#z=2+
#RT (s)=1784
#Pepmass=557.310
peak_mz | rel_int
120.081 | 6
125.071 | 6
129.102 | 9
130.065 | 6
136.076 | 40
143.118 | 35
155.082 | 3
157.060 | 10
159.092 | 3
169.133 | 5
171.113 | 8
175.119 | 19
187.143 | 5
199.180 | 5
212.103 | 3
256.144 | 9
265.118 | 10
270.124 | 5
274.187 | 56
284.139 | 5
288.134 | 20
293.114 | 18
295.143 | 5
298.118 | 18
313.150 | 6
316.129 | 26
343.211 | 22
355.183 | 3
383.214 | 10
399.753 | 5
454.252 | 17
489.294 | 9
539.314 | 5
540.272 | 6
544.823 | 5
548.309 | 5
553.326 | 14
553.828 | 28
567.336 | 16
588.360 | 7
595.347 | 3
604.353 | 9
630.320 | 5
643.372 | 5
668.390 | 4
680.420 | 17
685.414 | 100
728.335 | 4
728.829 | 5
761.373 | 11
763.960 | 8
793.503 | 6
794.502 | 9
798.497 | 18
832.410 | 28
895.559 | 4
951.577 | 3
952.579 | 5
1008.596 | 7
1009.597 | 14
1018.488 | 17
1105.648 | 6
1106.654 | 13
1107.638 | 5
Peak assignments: 175.119 (y1), 489.294 (y3), 588.360 (y4), 685.414 (y5), 343.211 (y5(2+)), 798.497 (y6), 399.753 (y6(2+)), 316.129 (b2), 668.390 (y5-17), 298.118 (b2-18), 288.134 (a2), 548.309 (p-18(2+)), 159.092 (immonium W)
Best hit: EWLPVWKR (90%)
Modified residues: none; Molecular formula: C55H80N14O11; Matched intensity: 32%; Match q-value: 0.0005; Organism: Akkermansia muciniphila; Precursor neutral mass: 1112.605 Da
Likely co-fragmented peptide: GIYETPGGTILLAAHR [z=3] - 171.113 (b2), 383.214 (y3), 454.252 (y4), 567.336 (y5), 680.420 (y6), 793.503 (y7), 951.577 (y9), 1008.596 (y10), 1105.648 (y11)

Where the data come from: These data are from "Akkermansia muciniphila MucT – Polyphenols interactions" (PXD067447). The sample originates from Akkermansia muciniphila ATCC BAA-835. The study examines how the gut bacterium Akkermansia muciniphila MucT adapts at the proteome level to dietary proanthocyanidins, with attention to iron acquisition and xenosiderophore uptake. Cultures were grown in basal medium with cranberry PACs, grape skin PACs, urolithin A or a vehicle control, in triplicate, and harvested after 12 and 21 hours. Recorded for this sample: strain: MucT (ATCC BAA-835); material: cells; medium: basal medium; treatment: vehicle control; time: 21 h. The peptides result from digestion with trypsin. Instrument = Orbitrap Exploris 480; fragmentation = HCD.